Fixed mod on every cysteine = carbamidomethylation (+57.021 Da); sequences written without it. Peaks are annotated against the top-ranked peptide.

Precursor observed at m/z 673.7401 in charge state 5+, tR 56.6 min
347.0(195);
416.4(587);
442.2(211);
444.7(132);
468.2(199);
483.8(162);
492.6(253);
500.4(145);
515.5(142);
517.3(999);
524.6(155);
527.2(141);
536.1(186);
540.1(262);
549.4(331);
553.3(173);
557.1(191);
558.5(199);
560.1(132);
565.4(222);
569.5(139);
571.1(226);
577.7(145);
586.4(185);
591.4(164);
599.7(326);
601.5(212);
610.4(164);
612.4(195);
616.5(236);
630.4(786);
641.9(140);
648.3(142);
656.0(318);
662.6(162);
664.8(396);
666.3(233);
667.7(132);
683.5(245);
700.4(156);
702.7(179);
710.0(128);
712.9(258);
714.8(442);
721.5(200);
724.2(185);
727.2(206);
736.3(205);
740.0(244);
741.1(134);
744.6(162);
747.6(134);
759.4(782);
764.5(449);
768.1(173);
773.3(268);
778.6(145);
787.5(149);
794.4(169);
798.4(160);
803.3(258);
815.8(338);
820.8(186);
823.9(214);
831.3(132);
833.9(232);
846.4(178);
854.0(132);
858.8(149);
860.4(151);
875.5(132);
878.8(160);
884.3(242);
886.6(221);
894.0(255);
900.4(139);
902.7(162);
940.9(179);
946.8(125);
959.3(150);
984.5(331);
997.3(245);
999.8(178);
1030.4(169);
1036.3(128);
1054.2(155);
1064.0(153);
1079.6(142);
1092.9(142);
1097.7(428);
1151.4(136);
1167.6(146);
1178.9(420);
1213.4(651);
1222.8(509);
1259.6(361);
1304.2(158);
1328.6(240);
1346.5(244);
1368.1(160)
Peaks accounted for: 416.4 -> y4; 517.3 -> y5; 549.4 -> b11^2; 599.7 -> y16^3; 612.4 -> y6-H2O; 630.4 -> y6; 759.4 -> y7; 854.0 -> b16^2; 984.5 -> b10; 999.8 -> b18^2; 1064.0 -> b19^2; 1079.6 -> b11-H2O; 1097.7 -> b11; 1178.9 -> b22^2; 1368.1 -> b25^2
Call: AKKDNVAGVTLPVFEHYQEGGDSYELTGLAR 99%
Calculated monoisotopic mass: 3363.6735 Da
Error: -2.8 ppm
Matched intensity: 26%
Backbone bonds with an ion: 11 of 30
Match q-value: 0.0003
Protein: V-type proton ATPase subunit D (ATP6V1D, A0ABM5F9Z5)
Measured neutral mass: 3363.664 Da

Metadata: This sample is of Pogona vitticeps origin. The proteins had been digested by trypsin. MS instrument: Orbitrap Fusion Lumos. Low-resolution MS/MS; allow 0.5 m/z on fragment masses.